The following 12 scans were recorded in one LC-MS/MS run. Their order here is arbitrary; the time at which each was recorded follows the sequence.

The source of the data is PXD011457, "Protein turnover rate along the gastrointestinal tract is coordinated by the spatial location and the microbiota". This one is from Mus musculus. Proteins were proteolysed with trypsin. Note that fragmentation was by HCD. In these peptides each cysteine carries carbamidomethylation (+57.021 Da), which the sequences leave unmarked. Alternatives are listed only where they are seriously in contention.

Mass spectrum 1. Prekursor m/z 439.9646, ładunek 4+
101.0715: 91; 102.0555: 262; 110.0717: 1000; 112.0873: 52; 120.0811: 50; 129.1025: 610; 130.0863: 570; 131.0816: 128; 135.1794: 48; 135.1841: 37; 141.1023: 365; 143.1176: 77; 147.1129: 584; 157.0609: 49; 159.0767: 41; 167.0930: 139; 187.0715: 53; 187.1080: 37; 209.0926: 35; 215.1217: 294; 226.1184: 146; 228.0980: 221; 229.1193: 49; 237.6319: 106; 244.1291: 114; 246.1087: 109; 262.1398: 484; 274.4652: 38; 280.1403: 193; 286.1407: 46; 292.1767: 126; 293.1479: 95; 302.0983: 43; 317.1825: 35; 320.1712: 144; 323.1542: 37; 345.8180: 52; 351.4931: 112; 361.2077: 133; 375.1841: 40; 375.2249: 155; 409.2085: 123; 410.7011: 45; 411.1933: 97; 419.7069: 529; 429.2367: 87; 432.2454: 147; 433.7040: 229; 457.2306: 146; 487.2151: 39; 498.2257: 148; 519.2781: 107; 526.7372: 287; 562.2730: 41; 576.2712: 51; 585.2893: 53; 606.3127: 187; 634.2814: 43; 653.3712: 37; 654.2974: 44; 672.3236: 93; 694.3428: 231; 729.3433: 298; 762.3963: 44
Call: RYHQSGHEGVSSAVDK, 99%
Assigned peaks: [(101.0715, "imm. Q"), (102.0555, "imm. E"), (110.0717, "imm. H"), (112.0873, "imm. R-NH3"), (129.1025, "y1-H2O"), (130.0863, "y1-NH3"), (131.0816, "internal SA-CO"), (147.1129, "y1"), (159.0767, "internal SA"), (187.0715, "internal EG"), (187.1080, "internal VS"), (228.0980, "internal SSA-H2O"), (229.1193, "b3++"), (244.1291, "y2-H2O"), (246.1087, "internal SSA"), (262.1398, "y2"), (286.1407, "internal EGV"), (292.1767, "a2"), (293.1479, "b4++"), (320.1712, "b2"), (351.4931, "b9+++"), (361.2077, "y3"), (429.2367, "a3"), (432.2454, "y4"), (433.7040, "b7++"), (457.2306, "b3"), (498.2257, "b8++"), (519.2781, "y5"), (526.7372, "b9++"), (576.2712, "b10++"), (585.2893, "b4"), (606.3127, "y6"), (654.2974, "b12-H2O++"), (672.3236, "b5"), (729.3433, "b6"), (762.3963, "y8")]
Eluted at 10.9 min

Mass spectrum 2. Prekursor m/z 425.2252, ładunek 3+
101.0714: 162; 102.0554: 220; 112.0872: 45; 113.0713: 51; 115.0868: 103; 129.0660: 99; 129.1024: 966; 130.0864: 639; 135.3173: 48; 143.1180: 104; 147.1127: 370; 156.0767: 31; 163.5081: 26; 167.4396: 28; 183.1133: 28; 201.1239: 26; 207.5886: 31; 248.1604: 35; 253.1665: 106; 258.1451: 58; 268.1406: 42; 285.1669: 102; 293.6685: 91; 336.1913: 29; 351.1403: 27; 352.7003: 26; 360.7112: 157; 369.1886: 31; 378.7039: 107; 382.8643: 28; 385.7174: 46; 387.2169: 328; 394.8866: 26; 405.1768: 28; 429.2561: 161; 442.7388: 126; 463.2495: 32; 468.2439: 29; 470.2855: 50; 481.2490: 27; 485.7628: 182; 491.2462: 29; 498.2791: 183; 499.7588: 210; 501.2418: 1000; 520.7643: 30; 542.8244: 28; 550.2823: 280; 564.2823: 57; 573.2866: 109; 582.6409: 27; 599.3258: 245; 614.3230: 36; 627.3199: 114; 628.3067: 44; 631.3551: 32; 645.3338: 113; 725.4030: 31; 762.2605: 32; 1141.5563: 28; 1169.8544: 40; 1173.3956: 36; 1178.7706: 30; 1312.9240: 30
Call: GARTDLRNNEK, 99%
Assigned peaks: [(101.0714, "a2"), (102.0554, "imm. E"), (112.0872, "imm. R-NH3"), (129.0660, "b2"), (129.1024, "y1-H2O"), (130.0864, "y1-NH3"), (147.1127, "y1"), (258.1451, "y2-H2O"), (268.1406, "b3-NH3"), (285.1669, "b3"), (369.1886, "b4-NH3"), (378.7039, "y6-NH3++"), (385.7174, "b7++"), (387.2169, "y6++"), (442.7388, "b8++"), (491.2462, "b9-NH3++"), (498.2791, "internal LRNN"), (499.7588, "b9++"), (501.2418, "b5"), (564.2823, "b10++"), (614.3230, "b6")]
Eluted at 5.5 min

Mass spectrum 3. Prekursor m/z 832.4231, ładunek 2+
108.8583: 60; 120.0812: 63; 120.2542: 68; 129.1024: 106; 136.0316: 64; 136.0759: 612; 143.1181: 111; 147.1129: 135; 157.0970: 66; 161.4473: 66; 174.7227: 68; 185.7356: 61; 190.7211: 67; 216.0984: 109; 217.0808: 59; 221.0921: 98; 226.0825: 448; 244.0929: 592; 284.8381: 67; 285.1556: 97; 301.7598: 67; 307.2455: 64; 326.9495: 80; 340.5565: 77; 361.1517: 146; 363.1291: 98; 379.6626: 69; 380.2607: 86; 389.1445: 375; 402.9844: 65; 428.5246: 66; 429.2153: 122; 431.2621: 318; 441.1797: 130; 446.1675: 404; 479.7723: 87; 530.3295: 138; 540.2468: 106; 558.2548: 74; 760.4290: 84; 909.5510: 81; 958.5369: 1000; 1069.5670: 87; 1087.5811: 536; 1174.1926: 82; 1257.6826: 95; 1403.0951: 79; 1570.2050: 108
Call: ENYGIEPTMVVQGVK, 99%
Assigned peaks: [(129.1024, "y1-H2O"), (136.0759, "imm. Y"), (147.1129, "y1"), (157.0970, "internal GV"), (216.0984, "a2"), (221.0921, "internal YG"), (226.0825, "b2-H2O"), (244.0929, "b2"), (285.1556, "internal VQG"), (389.1445, "b3-H2O"), (429.2153, "internal PTMV"), (431.2621, "y4"), (446.1675, "b4-H2O"), (479.7723, "y9++"), (530.3295, "y5"), (958.5369, "y9"), (1069.5670, "y10-H2O"), (1087.5811, "y10"), (1257.6826, "y12")]
Eluted at 90.6 min

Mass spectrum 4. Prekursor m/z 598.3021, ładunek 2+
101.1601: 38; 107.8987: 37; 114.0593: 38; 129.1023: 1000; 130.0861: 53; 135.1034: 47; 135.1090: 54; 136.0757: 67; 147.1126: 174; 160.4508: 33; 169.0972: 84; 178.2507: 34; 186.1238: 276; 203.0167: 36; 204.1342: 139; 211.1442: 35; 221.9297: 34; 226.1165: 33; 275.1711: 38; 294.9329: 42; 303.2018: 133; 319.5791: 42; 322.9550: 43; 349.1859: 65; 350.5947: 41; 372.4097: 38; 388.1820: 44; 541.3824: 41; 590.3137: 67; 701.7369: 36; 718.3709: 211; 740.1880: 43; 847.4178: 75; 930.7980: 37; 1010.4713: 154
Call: GKYEGASAEVGK, 99%
Assigned peaks: [(129.1023, "y1-H2O"), (130.0861, "y1-NH3"), (136.0757, "imm. Y"), (147.1126, "y1"), (169.0972, "b2-NH3"), (186.1238, "b2"), (204.1342, "y2"), (303.2018, "y3"), (349.1859, "b3"), (590.3137, "y6"), (718.3709, "y8"), (847.4178, "y9"), (1010.4713, "y10")]
Eluted at 14.2 min

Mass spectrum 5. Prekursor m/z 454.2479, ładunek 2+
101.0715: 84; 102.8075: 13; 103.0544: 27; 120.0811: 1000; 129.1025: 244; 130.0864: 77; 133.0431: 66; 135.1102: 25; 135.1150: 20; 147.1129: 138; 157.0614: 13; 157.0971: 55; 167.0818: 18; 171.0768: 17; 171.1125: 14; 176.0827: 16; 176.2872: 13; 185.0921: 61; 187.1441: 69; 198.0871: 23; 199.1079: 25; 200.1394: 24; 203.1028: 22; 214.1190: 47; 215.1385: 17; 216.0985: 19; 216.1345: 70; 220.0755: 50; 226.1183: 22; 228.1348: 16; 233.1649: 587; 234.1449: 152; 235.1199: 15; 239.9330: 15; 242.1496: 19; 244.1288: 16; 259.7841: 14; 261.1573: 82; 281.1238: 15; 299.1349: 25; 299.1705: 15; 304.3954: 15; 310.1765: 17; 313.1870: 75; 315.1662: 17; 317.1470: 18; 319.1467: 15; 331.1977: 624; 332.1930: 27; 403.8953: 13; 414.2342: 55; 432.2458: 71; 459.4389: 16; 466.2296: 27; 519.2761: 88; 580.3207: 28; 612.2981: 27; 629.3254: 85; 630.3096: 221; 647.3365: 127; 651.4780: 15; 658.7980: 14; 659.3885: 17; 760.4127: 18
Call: FIQSTPSK, 99%
Assigned peaks: [(101.0715, "imm. Q"), (120.0811, "imm. F"), (129.1025, "y1-H2O"), (130.0864, "y1-NH3"), (147.1129, "y1"), (157.0971, "internal PS-CO"), (167.0818, "internal PS-H2O"), (171.1125, "internal TP-CO"), (185.0921, "internal PS"), (198.0871, "internal QS-H2O"), (199.1079, "internal TP"), (216.0985, "internal QS"), (216.1345, "y2-H2O"), (233.1649, "a2"), (234.1449, "y2"), (242.1496, "internal IQ"), (261.1573, "b2"), (299.1349, "internal QST-H2O"), (313.1870, "y3-H2O"), (315.1662, "y6-H2O++"), (317.1470, "internal QST"), (331.1977, "y3"), (414.2342, "y4-H2O"), (432.2458, "y4"), (519.2761, "y5"), (629.3254, "y6-H2O"), (630.3096, "y6-NH3"), (647.3365, "y6"), (760.4127, "y7")]
Eluted at 18.7 min

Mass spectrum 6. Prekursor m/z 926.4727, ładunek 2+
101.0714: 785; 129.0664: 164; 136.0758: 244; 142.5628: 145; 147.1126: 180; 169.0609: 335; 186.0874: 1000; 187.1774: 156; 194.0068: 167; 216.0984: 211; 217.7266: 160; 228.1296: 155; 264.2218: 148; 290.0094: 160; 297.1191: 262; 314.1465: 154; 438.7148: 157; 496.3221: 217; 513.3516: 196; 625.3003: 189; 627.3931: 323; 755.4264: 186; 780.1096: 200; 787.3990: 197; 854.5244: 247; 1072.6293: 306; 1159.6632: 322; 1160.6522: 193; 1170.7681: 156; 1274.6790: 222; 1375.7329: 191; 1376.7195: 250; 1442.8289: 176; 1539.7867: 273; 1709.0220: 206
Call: GQQYTDSFAQVNPLRK, 99%
Assigned peaks: [(101.0714, "imm. Q"), (136.0758, "imm. Y"), (147.1126, "y1"), (169.0609, "b2-NH3"), (186.0874, "b2"), (297.1191, "b3-NH3"), (314.1465, "b3"), (496.3221, "y4-NH3"), (513.3516, "y4"), (627.3931, "y5"), (854.5244, "y7"), (1072.6293, "y9"), (1159.6632, "y10"), (1274.6790, "y11"), (1375.7329, "y12")]
Eluted at 80.2 min

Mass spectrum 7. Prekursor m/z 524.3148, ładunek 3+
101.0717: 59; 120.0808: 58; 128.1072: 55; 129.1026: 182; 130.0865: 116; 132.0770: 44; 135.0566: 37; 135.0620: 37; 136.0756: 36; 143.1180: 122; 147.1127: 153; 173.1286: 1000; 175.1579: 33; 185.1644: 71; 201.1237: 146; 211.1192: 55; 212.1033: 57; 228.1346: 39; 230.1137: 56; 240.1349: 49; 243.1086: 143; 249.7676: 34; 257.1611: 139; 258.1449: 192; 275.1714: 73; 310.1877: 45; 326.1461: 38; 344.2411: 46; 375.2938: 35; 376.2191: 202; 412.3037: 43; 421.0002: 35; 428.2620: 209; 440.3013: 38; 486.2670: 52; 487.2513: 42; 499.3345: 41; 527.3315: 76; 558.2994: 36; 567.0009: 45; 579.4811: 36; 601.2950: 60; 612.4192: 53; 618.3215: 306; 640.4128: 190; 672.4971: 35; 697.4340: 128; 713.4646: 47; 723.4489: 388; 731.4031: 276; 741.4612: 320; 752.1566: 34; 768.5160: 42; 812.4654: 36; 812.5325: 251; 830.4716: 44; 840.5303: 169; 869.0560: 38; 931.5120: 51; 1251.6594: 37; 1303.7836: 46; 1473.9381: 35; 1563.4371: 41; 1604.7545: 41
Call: SIARVLTVINQTQK, 99%
Assigned peaks: [(101.0717, "imm. Q"), (129.1026, "y1-H2O"), (130.0865, "y1-NH3"), (147.1127, "y1"), (173.1286, "a2"), (201.1237, "b2"), (212.1033, "internal QT-H2O"), (228.1346, "internal IN"), (230.1137, "internal QT"), (243.1086, "internal NQ"), (257.1611, "y2-H2O"), (258.1449, "y2-NH3"), (275.1714, "y2"), (376.2191, "y3"), (428.2620, "b4"), (440.3013, "internal IARV"), (486.2670, "y4-H2O"), (487.2513, "y4-NH3"), (499.3345, "a5"), (527.3315, "b5"), (601.2950, "y5-NH3"), (612.4192, "a6"), (618.3215, "y5"), (640.4128, "b6"), (713.4646, "a7"), (723.4489, "b7-H2O"), (731.4031, "y6"), (741.4612, "b7"), (812.4654, "y7-H2O"), (812.5325, "a8"), (830.4716, "y7"), (840.5303, "b8"), (931.5120, "y8")]
Eluted at 80.5 min

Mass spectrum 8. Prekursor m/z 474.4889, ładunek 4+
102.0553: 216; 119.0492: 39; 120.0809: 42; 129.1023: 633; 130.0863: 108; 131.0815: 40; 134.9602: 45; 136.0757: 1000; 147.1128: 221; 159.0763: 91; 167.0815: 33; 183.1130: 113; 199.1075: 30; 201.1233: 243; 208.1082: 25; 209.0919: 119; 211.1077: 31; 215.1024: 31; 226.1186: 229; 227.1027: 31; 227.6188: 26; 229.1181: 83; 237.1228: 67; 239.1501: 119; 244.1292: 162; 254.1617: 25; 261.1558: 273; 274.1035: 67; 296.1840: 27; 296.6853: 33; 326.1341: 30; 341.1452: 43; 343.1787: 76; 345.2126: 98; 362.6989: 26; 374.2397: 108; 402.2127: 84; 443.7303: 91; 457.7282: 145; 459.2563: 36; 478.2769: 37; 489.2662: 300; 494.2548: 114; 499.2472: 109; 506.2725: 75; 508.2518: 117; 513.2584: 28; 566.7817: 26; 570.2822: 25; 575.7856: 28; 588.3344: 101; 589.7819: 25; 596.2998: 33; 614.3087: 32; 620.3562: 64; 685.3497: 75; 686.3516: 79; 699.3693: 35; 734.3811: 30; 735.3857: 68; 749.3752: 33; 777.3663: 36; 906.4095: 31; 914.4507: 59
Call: TGDKPRMQTYEVDLNK, 99%
Assigned peaks: [(102.0553, "imm. E"), (129.1023, "y1-H2O"), (130.0863, "y1-NH3"), (131.0815, "y2++"), (136.0757, "imm. Y"), (147.1128, "y1"), (159.0763, "b2"), (201.1233, "internal EV-CO"), (211.1077, "internal EV-H2O"), (215.1024, "internal VD"), (229.1181, "internal EV"), (244.1292, "y2-NH3"), (254.1617, "internal PR"), (261.1558, "y2"), (274.1035, "b3"), (374.2397, "y3"), (457.7282, "b8++"), (489.2662, "y4"), (499.2472, "b5"), (508.2518, "b9++"), (513.2584, "internal PRMQ"), (588.3344, "y5"), (589.7819, "b10++"), (614.3087, "internal PRMQT"), (699.3693, "y6-H2O"), (777.3663, "internal PRMQTY"), (914.4507, "b8")]
Eluted at 50.0 min

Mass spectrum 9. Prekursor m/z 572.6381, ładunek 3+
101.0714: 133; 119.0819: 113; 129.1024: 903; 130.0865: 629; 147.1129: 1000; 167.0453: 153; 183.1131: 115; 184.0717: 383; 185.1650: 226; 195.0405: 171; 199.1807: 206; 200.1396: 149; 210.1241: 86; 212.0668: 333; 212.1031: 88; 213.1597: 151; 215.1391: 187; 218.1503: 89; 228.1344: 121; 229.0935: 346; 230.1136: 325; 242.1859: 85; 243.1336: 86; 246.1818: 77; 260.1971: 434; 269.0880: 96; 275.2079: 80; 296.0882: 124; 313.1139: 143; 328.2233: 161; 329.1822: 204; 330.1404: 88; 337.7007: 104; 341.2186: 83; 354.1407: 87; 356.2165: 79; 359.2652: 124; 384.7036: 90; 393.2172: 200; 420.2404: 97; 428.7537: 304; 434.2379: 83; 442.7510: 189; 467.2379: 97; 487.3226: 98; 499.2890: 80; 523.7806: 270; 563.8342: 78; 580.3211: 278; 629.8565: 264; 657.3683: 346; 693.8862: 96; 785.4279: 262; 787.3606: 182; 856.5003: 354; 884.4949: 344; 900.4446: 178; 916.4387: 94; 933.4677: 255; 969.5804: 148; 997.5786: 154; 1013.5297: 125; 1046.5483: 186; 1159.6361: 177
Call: NNTQVLINCRNNKK, 99%
Assigned peaks: [(101.0714, "imm. Q"), (129.1024, "y1-H2O"), (130.0865, "y1-NH3"), (147.1129, "y1"), (212.0668, "b2-NH3"), (229.0935, "b2"), (275.2079, "y2"), (313.1139, "b3-NH3"), (329.1822, "internal TQV"), (330.1404, "b3"), (341.2186, "internal QVL"), (467.2379, "y7++"), (523.7806, "y8++"), (580.3211, "y9++"), (629.8565, "y10++"), (693.8862, "y11++"), (916.4387, "y7-NH3"), (933.4677, "y7"), (1046.5483, "y8"), (1159.6361, "y9")]
Eluted at 17.0 min

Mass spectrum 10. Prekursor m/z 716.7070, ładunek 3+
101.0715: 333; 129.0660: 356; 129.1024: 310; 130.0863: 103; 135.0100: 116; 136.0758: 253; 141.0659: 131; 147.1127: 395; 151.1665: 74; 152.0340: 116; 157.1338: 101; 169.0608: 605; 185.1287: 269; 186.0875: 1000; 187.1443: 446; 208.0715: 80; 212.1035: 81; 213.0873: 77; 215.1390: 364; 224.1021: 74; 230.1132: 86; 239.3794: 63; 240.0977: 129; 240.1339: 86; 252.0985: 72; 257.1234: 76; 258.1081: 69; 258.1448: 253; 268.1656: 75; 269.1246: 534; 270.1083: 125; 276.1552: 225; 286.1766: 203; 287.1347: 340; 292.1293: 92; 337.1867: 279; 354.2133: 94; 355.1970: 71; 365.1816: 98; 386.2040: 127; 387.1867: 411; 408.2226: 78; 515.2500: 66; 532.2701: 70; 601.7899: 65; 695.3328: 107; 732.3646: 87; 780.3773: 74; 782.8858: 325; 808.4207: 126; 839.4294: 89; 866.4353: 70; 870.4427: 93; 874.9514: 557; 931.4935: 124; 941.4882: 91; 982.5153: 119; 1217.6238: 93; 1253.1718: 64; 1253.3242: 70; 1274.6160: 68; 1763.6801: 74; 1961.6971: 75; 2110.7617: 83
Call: GQTLALTQQQRDLYQQEK, 99%
Assigned peaks: [(101.0715, "imm. Q"), (129.1024, "y1-H2O"), (130.0863, "y1-NH3"), (136.0758, "imm. Y"), (147.1127, "y1"), (157.1338, "internal LA-CO"), (169.0608, "b2-NH3"), (185.1287, "internal LA"), (186.0875, "b2"), (187.1443, "internal TL-CO"), (212.1035, "internal QT-H2O"), (215.1390, "internal TL"), (230.1132, "internal QT"), (240.0977, "internal QE-H2O"), (257.1234, "internal QQ"), (258.1081, "internal QE"), (258.1448, "y2-H2O"), (268.1656, "internal TLA-H2O"), (269.1246, "b3-H2O"), (270.1083, "b3-NH3"), (276.1552, "y2"), (286.1766, "internal TLA"), (287.1347, "b3"), (292.1293, "internal YQ"), (386.2040, "y3-H2O"), (387.1867, "y3-NH3"), (515.2500, "y4-NH3"), (532.2701, "y4"), (695.3328, "y5"), (732.3646, "y11++"), (782.8858, "y12++"), (808.4207, "y6"), (839.4294, "y13++"), (866.4353, "y14-NH3++"), (874.9514, "y14++"), (931.4935, "y15++")]
Eluted at 65.6 min

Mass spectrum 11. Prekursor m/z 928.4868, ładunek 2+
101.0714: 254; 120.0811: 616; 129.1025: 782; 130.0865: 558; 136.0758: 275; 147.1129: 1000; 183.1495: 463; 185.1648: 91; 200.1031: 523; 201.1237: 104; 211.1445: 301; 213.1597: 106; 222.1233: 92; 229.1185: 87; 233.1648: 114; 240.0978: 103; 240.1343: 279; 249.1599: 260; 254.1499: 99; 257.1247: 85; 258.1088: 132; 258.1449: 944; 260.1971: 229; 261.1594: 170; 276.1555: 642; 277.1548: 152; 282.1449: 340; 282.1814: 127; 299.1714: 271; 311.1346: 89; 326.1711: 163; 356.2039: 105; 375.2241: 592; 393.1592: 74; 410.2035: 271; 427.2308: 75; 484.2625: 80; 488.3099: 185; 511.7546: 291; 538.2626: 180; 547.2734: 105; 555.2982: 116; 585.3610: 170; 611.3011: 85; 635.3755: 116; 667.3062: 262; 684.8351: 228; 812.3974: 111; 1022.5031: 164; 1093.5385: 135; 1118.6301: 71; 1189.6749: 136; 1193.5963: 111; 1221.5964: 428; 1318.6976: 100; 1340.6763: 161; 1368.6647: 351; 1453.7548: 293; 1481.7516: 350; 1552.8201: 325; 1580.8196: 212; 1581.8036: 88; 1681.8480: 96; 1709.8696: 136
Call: (-17.03)-QVAQQEAQRAQFLVEK, 99%
Assigned peaks: [(101.0714, "imm. Q"), (120.0811, "imm. F"), (129.1025, "y1-H2O"), (130.0865, "y1-NH3"), (147.1129, "y1"), (185.1648, "internal LV-CO"), (200.1031, "internal AQ"), (201.1237, "internal VE-CO"), (213.1597, "internal LV"), (229.1185, "internal VE"), (233.1648, "internal FL-CO"), (240.0978, "internal QE-H2O"), (254.1499, "a3"), (257.1247, "internal QQ"), (258.1088, "internal QE"), (258.1449, "y2-H2O"), (261.1594, "internal FL"), (276.1555, "y2"), (282.1449, "b3"), (299.1714, "internal VAQ"), (356.2039, "internal AQR"), (375.2241, "y3"), (410.2035, "b4"), (427.2308, "internal VAQQ"), (484.2625, "internal QRAQ"), (488.3099, "y4"), (511.7546, "b9++"), (538.2626, "b5"), (547.2734, "b10++"), (611.3011, "b11++"), (635.3755, "y5"), (667.3062, "b6"), (684.8351, "b12++"), (1022.5031, "b9"), (1093.5385, "b10"), (1118.6301, "y9"), (1189.6749, "y10"), (1193.5963, "a11"), (1221.5964, "b11"), (1340.6763, "a12"), (1368.6647, "b12"), (1453.7548, "a13"), (1481.7516, "b13"), (1552.8201, "a14"), (1580.8196, "b14"), (1709.8696, "b15")]
Eluted at 87.7 min

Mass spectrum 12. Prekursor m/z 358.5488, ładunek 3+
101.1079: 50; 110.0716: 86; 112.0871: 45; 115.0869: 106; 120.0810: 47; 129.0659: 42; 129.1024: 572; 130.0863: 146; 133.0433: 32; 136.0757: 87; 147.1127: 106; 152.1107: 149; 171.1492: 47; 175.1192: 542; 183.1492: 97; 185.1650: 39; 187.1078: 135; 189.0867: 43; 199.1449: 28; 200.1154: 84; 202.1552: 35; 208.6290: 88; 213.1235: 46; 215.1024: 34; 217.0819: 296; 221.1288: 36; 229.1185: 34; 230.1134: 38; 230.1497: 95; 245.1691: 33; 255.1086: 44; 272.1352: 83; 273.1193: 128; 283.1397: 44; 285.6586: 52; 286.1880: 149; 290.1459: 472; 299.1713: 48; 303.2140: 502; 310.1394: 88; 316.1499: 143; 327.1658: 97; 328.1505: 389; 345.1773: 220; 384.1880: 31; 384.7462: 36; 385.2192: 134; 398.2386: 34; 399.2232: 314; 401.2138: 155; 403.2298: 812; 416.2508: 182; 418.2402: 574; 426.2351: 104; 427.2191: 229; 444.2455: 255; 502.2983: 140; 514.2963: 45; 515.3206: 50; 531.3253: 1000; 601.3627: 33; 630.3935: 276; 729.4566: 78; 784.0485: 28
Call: KTDVVIDRK, 99%
Assigned peaks: [(101.1079, "a1"), (112.0871, "imm. R-NH3"), (129.1024, "y1-H2O"), (130.0863, "y1-NH3"), (147.1127, "y1"), (152.1107, "y2++"), (171.1492, "internal VV-CO"), (187.1078, "internal DV-CO"), (189.0867, "internal TD-CO"), (199.1449, "internal VV"), (202.1552, "a2"), (213.1235, "b2-NH3"), (215.1024, "internal DV"), (217.0819, "internal TD"), (229.1185, "internal ID"), (230.1497, "b2"), (272.1352, "internal DR"), (286.1880, "y2-NH3"), (303.2140, "y2"), (316.1499, "internal TDV"), (327.1658, "b3-H2O"), (328.1505, "b3-NH3"), (345.1773, "b3"), (385.2192, "internal IDR"), (401.2138, "y3-NH3"), (416.2508, "a4"), (418.2402, "y3"), (426.2351, "b4-H2O"), (427.2191, "b4-NH3"), (444.2455, "b4"), (514.2963, "y4-NH3"), (531.3253, "y4"), (630.3935, "y5"), (729.4566, "y6")]
Eluted at 8.7 min